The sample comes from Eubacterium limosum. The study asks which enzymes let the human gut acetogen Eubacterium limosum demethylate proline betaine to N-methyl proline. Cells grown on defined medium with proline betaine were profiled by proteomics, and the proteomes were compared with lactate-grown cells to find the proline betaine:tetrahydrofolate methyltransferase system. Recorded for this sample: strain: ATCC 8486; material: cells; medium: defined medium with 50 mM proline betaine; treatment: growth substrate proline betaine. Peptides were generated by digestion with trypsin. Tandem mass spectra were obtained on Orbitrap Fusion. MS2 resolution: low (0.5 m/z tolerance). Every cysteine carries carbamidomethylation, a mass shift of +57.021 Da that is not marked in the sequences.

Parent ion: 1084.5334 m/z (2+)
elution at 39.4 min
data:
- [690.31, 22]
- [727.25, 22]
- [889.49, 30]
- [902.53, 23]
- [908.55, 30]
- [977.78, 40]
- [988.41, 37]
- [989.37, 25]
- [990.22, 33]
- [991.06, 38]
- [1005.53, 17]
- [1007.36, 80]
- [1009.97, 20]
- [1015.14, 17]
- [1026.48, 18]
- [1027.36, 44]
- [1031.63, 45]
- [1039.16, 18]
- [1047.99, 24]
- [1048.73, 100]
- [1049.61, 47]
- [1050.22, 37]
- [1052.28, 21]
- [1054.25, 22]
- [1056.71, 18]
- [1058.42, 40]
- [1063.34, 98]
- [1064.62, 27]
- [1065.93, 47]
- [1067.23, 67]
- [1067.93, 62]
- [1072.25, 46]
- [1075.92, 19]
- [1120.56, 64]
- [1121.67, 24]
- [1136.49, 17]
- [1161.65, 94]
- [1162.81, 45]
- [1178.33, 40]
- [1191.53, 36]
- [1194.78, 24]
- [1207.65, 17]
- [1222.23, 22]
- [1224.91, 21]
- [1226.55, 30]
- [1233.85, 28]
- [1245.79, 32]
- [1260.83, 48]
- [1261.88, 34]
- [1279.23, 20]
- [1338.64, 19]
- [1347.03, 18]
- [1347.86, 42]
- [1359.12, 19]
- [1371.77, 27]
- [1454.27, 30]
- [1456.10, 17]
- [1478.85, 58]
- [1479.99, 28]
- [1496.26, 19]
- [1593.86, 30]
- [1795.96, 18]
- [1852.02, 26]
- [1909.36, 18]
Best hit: GMKEEDMSVIADAFEAALIK - 99%
Precursor mass error: -0.9 ppm
Intensity explained: 40%
Bonds covered: 9 of 19
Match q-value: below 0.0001
Precursor neutral mass: 2167.052 Da
Fragment assignments: y9 977.78, y10 +A 1048.73, y11 +I 1161.65, y12 +V 1260.83, y13 +S 1347.86, y14 +M 1478.85, y15 +D 1593.86, y17 +EE 1852.02, b6 690.31, b8 +MS 908.55, b9 +V 1007.36, b10 +I 1120.56, b11 +A 1191.53, b17 1795.96, prec-H2O++ 1075.92, y10 13C 1049.61, b10 13C 1121.67, y11 13C 1162.81, y12 13C 1261.88, y14 13C 1479.99